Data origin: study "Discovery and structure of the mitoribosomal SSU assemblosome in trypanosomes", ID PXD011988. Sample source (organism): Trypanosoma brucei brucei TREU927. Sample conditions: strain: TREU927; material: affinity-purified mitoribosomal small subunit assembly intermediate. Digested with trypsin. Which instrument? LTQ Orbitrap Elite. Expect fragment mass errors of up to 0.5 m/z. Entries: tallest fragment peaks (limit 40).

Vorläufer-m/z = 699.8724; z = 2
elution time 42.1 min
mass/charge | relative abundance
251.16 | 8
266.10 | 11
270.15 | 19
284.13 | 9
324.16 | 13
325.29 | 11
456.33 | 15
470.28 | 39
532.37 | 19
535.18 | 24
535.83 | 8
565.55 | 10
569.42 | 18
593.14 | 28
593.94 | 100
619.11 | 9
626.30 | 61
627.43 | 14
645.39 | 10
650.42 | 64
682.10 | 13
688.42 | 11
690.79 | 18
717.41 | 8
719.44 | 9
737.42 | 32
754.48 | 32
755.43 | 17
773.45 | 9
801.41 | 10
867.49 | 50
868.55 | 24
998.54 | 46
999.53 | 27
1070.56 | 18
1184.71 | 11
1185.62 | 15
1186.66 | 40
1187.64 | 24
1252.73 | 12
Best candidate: VLGMMIQGVWHK
How sure: 99%
Elemental formula: C64H103N17O14S2
Theoretical neutral mass: 1397.7312 Da
Precursor error: -0.7 ppm
Matched intensity: 75%
Cleavages seen: 11 of 11
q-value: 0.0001
Precursor neutral mass: 1397.730 Da
Residues the ladder does not order: none
What each peak is: y2 (284.13); y3 (470.28); y4 (569.42); y5 (626.30); y6 (754.48); y7 (867.49); y8 (998.54); y9 2+ (565.55); y10 (1186.66); y10 2+ (593.94); y11 2+ (650.42); b3 (270.15); b5 (532.37); b6 (645.39); b7 (773.45); b11 (1252.73); y2-H2O (266.10); y6-NH3 (737.42); prec-H2O 2+ (690.79); y5 13C (627.43); y7 13C (868.55); y8 13C (999.53); y10 13C (1187.64)